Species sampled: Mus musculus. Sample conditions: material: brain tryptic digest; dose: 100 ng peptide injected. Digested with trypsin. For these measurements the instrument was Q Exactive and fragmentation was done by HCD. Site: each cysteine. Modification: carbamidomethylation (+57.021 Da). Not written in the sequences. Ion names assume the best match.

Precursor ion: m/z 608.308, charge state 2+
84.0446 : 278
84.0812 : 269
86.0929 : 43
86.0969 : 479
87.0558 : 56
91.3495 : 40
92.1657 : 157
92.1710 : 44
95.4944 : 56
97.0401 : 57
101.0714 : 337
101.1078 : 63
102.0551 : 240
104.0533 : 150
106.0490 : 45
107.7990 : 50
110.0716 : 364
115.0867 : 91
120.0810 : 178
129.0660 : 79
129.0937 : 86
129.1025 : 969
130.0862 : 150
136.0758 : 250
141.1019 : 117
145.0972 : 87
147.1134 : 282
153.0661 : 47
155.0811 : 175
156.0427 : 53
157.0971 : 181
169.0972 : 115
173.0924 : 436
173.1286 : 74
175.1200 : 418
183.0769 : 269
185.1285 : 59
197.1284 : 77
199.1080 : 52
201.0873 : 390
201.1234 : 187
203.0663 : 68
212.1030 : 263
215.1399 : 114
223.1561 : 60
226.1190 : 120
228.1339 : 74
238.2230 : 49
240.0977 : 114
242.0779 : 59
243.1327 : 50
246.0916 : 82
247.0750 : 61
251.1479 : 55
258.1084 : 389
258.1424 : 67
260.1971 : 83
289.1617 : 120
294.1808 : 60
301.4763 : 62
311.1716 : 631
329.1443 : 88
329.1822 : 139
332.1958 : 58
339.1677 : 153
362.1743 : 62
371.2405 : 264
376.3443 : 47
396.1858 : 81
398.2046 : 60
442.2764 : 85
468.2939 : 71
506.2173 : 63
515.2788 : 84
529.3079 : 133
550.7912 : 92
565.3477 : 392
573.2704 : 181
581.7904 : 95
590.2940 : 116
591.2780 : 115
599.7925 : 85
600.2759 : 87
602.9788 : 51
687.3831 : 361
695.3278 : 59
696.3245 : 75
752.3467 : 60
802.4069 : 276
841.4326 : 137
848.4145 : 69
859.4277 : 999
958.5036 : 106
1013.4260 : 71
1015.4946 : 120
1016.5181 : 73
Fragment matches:
y(1) 175.1200
y(3) 371.2405
y(4) 442.2764
y(5) 529.3079
y(7) 687.3831
y(8) 802.4069
y(9) 859.4277
y(10) 958.5036
b(2) 201.0873
b(3) 258.1084
b(2)-18 183.0769
b(3)-18 240.0977
b(4)-18 339.1677
b(5)-18 396.1858
a(1) 102.0551
a(2) 173.0924
p-17^2 599.7925
int AGV 228.1339
int GVGN(deam) 329.1443
imm(E-18) 84.0446
What it could be:
1) EAGVGN(deam)GTSAPVR (confidence 99%)
Elemental formula: C49H82N16O20
Bond coverage: 9 of 12
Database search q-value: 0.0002
Taxon: Mus musculus
Precursor neutral mass: 1214.601 Da
Order not shown by the fragments: E1-A2, G7-T8, P11-V12